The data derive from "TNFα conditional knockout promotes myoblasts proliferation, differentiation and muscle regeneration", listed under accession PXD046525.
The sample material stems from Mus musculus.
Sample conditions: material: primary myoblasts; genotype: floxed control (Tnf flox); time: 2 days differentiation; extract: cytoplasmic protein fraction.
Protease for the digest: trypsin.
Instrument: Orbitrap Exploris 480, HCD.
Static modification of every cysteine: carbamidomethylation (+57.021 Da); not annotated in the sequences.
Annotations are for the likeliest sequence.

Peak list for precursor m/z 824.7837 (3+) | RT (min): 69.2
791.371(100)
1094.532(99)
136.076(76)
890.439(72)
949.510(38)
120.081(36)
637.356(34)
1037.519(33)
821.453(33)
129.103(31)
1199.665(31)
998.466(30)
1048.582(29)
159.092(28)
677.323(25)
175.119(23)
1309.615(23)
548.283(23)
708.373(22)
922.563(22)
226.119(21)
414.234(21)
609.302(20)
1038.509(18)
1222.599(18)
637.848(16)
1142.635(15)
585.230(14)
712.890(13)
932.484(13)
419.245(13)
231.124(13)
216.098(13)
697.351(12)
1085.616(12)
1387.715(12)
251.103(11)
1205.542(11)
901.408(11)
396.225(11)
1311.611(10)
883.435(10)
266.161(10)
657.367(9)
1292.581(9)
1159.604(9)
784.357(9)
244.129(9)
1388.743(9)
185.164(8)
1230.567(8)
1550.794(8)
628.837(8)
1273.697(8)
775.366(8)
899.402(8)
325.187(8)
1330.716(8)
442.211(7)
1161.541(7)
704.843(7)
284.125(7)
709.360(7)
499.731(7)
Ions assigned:
- y5, 609.30
- y6, 708.37
- y7, 821.45
- y8, 949.51
- y9, 1048.58
- y11, 1273.70
- y11²⁺, 637.36
- y12, 1330.72
- y13, 1387.72
- y14, 1550.79
- b2, 266.16
- b8, 922.56
- b9, 1085.62
- b10, 1142.64
- b11, 1199.67
- b13²⁺, 712.89
- y1-H2O, 129.10
- y8-NH3, 932.48
- y10-NH3, 1159.60
- y11-NH3²⁺, 628.84
- int. PQ, 226.12
- int. PQV, 325.19
- F immonium, 120.08
- Y immonium, 136.08
ID: KHPTVLFVYGGPQVQLVNNSFK (high)
PTMs: none | Mass error: -1.3 ppm | Matched intensity: 40% | Backbone bonds with an ion: 10 of 21 | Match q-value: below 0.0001 | Species: Mus musculus